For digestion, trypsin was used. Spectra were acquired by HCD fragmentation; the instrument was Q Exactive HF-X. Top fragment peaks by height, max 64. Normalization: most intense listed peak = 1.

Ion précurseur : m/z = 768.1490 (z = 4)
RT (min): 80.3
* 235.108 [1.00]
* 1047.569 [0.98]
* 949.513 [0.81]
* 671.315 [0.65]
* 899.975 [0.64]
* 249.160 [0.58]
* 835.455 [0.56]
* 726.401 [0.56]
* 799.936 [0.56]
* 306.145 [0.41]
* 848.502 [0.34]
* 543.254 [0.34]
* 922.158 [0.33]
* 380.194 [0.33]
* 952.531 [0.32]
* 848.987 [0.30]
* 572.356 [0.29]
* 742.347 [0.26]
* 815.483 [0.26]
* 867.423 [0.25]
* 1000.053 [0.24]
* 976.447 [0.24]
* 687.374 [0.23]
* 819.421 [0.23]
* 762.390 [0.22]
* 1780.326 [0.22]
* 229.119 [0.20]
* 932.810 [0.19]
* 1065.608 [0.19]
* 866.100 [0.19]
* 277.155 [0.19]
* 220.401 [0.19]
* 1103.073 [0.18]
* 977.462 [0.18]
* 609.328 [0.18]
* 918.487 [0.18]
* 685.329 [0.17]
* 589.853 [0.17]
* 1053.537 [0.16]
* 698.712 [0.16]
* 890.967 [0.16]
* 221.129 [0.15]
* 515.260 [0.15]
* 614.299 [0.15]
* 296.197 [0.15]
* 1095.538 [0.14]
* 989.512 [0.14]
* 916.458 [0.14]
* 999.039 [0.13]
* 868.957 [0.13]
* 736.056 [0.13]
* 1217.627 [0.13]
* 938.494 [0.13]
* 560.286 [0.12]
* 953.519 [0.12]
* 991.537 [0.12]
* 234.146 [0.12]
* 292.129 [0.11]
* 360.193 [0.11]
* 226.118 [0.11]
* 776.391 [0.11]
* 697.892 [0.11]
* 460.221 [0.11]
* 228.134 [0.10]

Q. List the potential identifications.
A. AYAPGGPAYQPVVEAFGTDILHKDGIINR, probability 99%

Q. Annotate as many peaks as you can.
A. internal QP at 226.118 | internal IN at 228.134 | internal VE at 229.119 | b2 at 235.108 | internal YQ at 292.129 | internal PVV at 296.197 | b3 at 306.145 | internal PGGPA at 380.194 | b5 at 460.221 | internal PGGPAY at 543.254 | y5 at 572.356 | y10++ at 589.853 | b7 at 614.299 | b8 at 685.329 | y6 at 687.374 | y12++ at 697.892 | y19+++ at 698.712 | y13++ at 726.401 | y14++ at 799.936 | y7 at 815.483 | y22+++ at 819.421 | y15++ at 835.455 | y16-H2O++ at 890.967 | y16++ at 899.975 | y26+++ at 922.158 | y17++ at 949.513 | y8 at 952.531 | b10 at 976.447 | y18++ at 999.039 | y19++ at 1047.569 | y9 at 1065.608 | y20-NH3++ at 1103.073

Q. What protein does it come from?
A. Bifunctional coenzyme A synthase (COASY, Q13057), residues 395 to 423.

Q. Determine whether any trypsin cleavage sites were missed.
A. 1 altogether: after K23.